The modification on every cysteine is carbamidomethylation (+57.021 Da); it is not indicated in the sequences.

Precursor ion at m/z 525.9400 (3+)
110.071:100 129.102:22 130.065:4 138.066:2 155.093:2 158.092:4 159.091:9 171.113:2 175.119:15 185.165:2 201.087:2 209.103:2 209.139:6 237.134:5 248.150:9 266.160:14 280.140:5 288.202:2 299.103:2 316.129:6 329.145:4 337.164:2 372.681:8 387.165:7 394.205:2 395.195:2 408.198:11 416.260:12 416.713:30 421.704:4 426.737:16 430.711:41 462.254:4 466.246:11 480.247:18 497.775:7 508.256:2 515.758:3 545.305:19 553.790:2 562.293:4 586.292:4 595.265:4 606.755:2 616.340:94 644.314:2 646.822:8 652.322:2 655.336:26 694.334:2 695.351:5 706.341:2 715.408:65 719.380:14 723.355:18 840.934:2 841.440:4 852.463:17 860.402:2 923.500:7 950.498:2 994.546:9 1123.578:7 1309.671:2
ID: HKWEAAHVAEQLR selected as M+1
Probability: 90%
Elemental formula: C70H107N23O19
Theoretical neutral mass: 1573.8114 Da
Matched intensity: 82%
Cleavages seen: 12 of 12
Neutral mass: 1574.798 Da (M+1 peak)
Residues whose order the peaks leave open: none
Annotation: 110.071 (imm. H), 616.340 (y5), 715.408 (y6), 430.711 (b7 2+), 655.336 (y11 2+), 545.305 (y4), 480.247 (b8 2+), 723.355 (b6), 852.463 (y7), 426.737 (y7 2+), 175.119 (y1), 266.160 (b2), 719.380 (y12 2+), 416.260 (y3), 159.091 (imm. W), 994.546 (y9), 248.150 (b2-H2O), 646.822 (y11-NH3 2+), 923.500 (y8), 1123.578 (y10), 387.165 (internal WEA), 497.775 (y9 2+), 209.139 (internal HV-CO), 316.129 (internal WE), 280.140 (internal AAH), 237.134 (internal HV), 158.092 (y1-NH3), 421.704 (b7-H2O 2+), 462.254 (y8 2+), 329.145 (internal AEQ), 562.293 (y10 2+), 515.758 (b9 2+), 860.402 (b7), 553.790 (y10-NH3 2+), 209.103 (internal AH), 1309.671 (y11), 644.314 (b11 2+), 288.202 (y2), 652.322 (b5), 201.087 (internal EA), 171.113 (internal VA)

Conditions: Origin (species): Homo sapiens. Fragmentation by HCD.